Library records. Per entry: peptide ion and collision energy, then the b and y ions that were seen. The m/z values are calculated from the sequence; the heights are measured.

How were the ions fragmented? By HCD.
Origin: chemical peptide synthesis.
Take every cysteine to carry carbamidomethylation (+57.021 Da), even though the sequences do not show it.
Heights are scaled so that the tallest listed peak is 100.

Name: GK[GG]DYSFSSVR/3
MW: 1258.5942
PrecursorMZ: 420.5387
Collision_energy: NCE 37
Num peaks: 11
175.119 30 y1+
274.187 10 y2+
300.167 5 b2+
361.219 33 y3+
415.194 9 b3+
448.251 100 y4+
595.320 32 y5+
665.289 3 b5+
682.352 18 y6+
845.415 1 y7+
960.442 1 y8+

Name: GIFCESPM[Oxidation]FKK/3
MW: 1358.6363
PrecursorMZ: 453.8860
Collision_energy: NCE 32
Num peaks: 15
147.113 49 y1+
171.113 53 b2+
275.208 28 y2+
318.181 6 b3+
333.686 23 y5++
377.202 15 y6++
422.276 32 y3+
441.723 7 y7++
521.738 100 y8++
569.312 11 y4+
595.273 43 y9++
666.364 81 y5+
753.396 86 y6+
882.439 87 y7+
1042.470 22 y8+

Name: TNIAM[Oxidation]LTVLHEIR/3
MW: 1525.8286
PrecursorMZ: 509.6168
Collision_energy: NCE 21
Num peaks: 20
175.119 1 y1+
216.098 57 b2+
277.656 1 y4++
288.203 4 y2+
329.182 14 b3+
334.198 2 y5++
383.732 4 y6++
400.219 3 b4+
417.246 2 y3+
434.256 5 y7++
490.798 8 y8++
554.305 5 y4+
564.316 30 y9++
599.834 100 y10++
656.376 82 y11++
667.389 3 y5+
713.398 10 y12++
766.457 2 y6+
867.505 2 y7+
980.589 1 y8+

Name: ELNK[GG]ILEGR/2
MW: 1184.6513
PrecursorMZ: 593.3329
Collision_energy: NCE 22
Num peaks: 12
232.140 68 y2+
243.134 13 b2+
361.183 58 y3+
472.270 100 y7++
474.267 99 y4+
587.351 77 y5+
599.315 18 b4+
712.399 26 b5+
825.483 27 b6+
829.489 34 y6+
943.532 43 y7+
954.525 28 b7+

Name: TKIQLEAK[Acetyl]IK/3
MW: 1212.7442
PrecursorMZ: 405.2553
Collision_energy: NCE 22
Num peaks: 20
147.113 8 y1+
215.655 1 y3++
230.150 11 b2+
236.150 7 b4++
251.173 6 y4++
260.197 12 y2+
292.692 10 b5++
357.213 10 b6++
372.237 6 y6++
430.302 20 y3+
436.266 4 y7++
471.293 33 b4+
492.808 8 y8++
501.340 100 y4+
556.856 22 y9++
584.377 19 b5+
630.382 58 y5+
713.419 3 b6+
743.466 16 y6+
871.525 1 y7+

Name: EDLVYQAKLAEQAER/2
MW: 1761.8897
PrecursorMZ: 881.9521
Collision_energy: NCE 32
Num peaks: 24
175.119 27 y1+
245.077 45 b2+
304.162 5 y2+
358.161 100 b3+
375.199 8 y3+
457.229 35 b4+
503.257 22 y4+
572.309 10 y10++
620.293 10 b5+
632.300 22 y5+
653.841 70 y11++
703.337 67 y6+
748.351 5 b6+
759.917 40 y13++
816.421 73 y7+
817.431 32 y14++
819.388 10 b7+
944.516 73 y8+
1015.553 92 y9+
1060.567 10 b9+
1131.604 2 b10+
1143.612 60 y10+
1306.675 88 y11+
1405.743 10 y12+

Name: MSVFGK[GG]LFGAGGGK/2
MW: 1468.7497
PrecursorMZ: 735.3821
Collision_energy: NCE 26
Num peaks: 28
147.113 8 y1+
204.134 8 y2+
219.080 21 b2+
261.156 25 y3+
318.148 31 b3+
318.177 18 y4+
389.214 10 y5+
446.236 44 y6+
465.217 11 b4+
474.767 4 y9++
503.277 9 y10++
522.238 2 b5+
576.812 85 y11++
593.304 62 y7+
626.346 59 y12++
669.862 32 y13++
706.388 57 y8+
764.376 26 b6+
877.460 23 b7+
948.526 20 y9+
1005.548 100 y10+
1024.528 18 b8+
1081.550 5 b9+
1152.616 79 y11+
1209.609 3 b11+
1251.684 7 y12+
1266.630 3 b12+
1338.716 5 y13+

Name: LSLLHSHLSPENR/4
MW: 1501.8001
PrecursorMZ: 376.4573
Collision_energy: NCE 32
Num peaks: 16
175.119 35 y1+
201.123 30 b2+
258.132 35 y4++
289.162 48 y2+
394.724 13 b7++
397.207 4 y10+++
418.204 30 y3+
426.720 4 y7++
451.266 9 b8++
515.257 100 y4+
538.765 13 y9++
595.307 9 y10++
602.289 43 y5+
715.373 22 y6+
852.432 13 y7+
939.464 22 y8+

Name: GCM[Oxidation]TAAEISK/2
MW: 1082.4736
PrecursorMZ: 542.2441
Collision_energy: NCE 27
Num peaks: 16
147.113 9 y1+
218.059 70 b2+
234.145 30 y2+
347.229 13 y3+
365.095 13 b3+
433.718 27 y8++
466.142 10 b4+
476.271 14 y4+
513.733 30 y9++
537.180 2 b5+
547.309 26 y5+
618.346 41 y6+
719.393 73 y7+
737.259 4 b7+
850.343 2 b8+
866.429 100 y8+

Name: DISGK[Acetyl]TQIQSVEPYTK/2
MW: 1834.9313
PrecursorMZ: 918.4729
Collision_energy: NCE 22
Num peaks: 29
147.113 5 y1+
229.118 6 b2+
248.160 8 y2+
316.150 3 b3+
411.224 2 y3+
508.277 100 y4+
543.277 25 b5+
637.319 53 y5+
644.325 13 b6+
732.391 8 y12++
736.388 9 y6+
760.901 19 y13++
772.384 15 b7+
804.417 55 y14++
823.420 37 y7+
885.468 30 b8+
951.478 42 y8+
1013.526 18 b9+
1064.562 29 y9+
1100.558 11 b10+
1192.621 23 y10+
1199.627 14 b11+
1293.668 48 y11+
1328.669 34 b12+
1463.774 2 y12+
1520.796 4 y13+
1588.785 3 b14+
1607.828 4 y14+
1689.833 2 b15+

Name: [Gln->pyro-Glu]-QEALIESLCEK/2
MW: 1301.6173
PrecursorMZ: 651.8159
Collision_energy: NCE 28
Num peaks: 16
147.113 10 y1+
241.082 1 b2+
276.155 3 y2+
312.119 19 b3+
425.203 53 b4+
436.186 14 y3+
439.718 3 y7++
538.287 15 b5+
549.270 9 y4+
636.302 35 y5+
667.330 2 b6+
765.345 100 y6+
867.446 6 b8+
878.429 58 y7+
991.513 4 y8+
1062.550 2 y9+